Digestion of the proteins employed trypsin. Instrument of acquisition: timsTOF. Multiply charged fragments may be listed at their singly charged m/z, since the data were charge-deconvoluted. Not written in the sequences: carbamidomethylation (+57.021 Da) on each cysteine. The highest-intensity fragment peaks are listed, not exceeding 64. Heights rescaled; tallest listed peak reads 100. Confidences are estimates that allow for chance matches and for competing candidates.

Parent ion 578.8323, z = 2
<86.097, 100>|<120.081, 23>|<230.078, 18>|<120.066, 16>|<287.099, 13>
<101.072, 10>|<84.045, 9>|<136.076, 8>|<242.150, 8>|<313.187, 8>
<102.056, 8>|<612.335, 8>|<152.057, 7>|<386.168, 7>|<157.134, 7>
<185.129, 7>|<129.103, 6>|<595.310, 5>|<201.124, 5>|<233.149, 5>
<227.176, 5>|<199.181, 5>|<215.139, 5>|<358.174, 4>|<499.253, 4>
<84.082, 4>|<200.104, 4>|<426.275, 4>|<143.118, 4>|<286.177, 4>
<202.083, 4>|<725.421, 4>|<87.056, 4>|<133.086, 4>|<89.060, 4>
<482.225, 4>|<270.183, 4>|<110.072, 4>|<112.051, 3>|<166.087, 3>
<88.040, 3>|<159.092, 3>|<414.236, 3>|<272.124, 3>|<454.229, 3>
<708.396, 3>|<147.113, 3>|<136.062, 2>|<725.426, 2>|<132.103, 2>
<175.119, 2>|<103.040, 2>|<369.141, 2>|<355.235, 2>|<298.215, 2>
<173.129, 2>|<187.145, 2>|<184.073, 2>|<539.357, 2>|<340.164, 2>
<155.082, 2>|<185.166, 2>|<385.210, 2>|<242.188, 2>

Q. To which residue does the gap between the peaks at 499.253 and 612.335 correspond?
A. The gap comes to 113.082. The residue that fits is leucine or isoleucine (L/I), residue mass 113.084.

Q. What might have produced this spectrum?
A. {"NDGVLLLQALT": "99%"}

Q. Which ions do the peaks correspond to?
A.
120.066 → y1
233.149 → y2
230.078 → b2
287.099 → b3
386.168 → b4
499.253 → b5
612.335 → b6
725.421 → b7
102.056 → y1-H2O
215.139 → y2-H2O
286.177 → y3-H2O
414.236 → y4-H2O
369.141 → b4-NH3
482.225 → b5-NH3
595.310 → b6-NH3
708.396 → b7-NH3
87.056 → a1
202.083 → a2
358.174 → a4
157.134 → internal-AL-CO
185.129 → internal-AL
199.181 → internal-LL-CO
200.104 → internal-QA
227.176 → internal-LL
242.150 → internal-LQ
270.183 → internal-GVL
272.124 → internal-DGV
313.187 → internal-LQA
355.235 → internal-LLQ
385.210 → internal-DGVL
426.275 → internal-LLQA
84.045 → imm(Q-NH3)
86.097 → imm(L/I)
88.040 → imm(D)
101.072 → imm(Q)

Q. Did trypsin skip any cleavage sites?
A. No, none.

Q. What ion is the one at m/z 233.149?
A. m/z 233.149: y2, the last 2 residues (LT), charge 1+.

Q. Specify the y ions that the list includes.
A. y1 and y2.